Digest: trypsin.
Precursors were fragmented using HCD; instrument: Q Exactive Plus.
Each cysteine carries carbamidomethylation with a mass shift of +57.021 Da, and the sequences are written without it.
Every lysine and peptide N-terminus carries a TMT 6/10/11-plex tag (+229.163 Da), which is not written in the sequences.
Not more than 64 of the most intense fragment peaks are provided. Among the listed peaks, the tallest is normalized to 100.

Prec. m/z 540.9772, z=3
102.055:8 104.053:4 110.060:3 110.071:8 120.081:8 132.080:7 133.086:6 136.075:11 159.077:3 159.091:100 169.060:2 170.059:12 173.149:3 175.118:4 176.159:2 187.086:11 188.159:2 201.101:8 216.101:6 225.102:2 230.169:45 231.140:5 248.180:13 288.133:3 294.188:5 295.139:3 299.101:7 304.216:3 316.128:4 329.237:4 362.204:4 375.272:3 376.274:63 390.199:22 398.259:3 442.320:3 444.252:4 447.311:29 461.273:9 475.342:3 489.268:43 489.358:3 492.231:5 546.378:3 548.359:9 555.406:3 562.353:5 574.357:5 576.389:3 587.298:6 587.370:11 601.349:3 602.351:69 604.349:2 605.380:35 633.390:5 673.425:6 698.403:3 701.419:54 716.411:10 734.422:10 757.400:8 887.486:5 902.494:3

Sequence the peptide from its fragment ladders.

The neutral mass calculated from the precursor m/z 540.9772 and charge 3+ is 1619.910 Da.

y series (read from the C-terminus; start 19.018, water plus a proton):
y1 376.274: +357.256 = K(+229.16)
y2 447.311: +71.037 = A
y3 548.359: +101.048 = T
y4 605.380: +57.021 = G
y5 734.422: +129.042 = E
Interval from the last y ion to the full peptide (MH+): 886.50 = a stretch that the mass alone does not identify

Stepping through the b ions from the N-terminus, beginning from a proton (1.007):
b1 390.199: +389.192 = C(+57.02) with the terminal +229.16
b2 489.268: +99.069 = V
b3 602.351: +113.083 = L/I
b4 701.419: +99.068 = V

From b 701.419, y 734.422 and the neutral mass: 186.08 = W

The sequence assigned to this spectrum is CVLVWEGTAK, and its computed mass is 1619.911 Da. The ladders do not distinguish L from I.

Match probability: 99%
Interpreted peaks: 376.274 [y1]; 447.311 [y2]; 548.359 [y3]; 605.380 [y4]; 734.422 [y5]; 390.199 [b1]; 489.268 [b2]; 602.351 [b3]; 701.419 [b4]; 587.370 [y4-18]; 294.188 [y4-18^2+]; 716.411 [y5-18]; 902.494 [y6-18]; 362.204 [a1]; 461.273 [a2]; 574.357 [a3]; 673.425 [a4]; 159.077 [int. GT]; 288.133 [int. WE-28]; 316.128 [int. WE]; 102.055 [immonium E]; 159.091 [immonium W]; 230.169 [cleaved tag]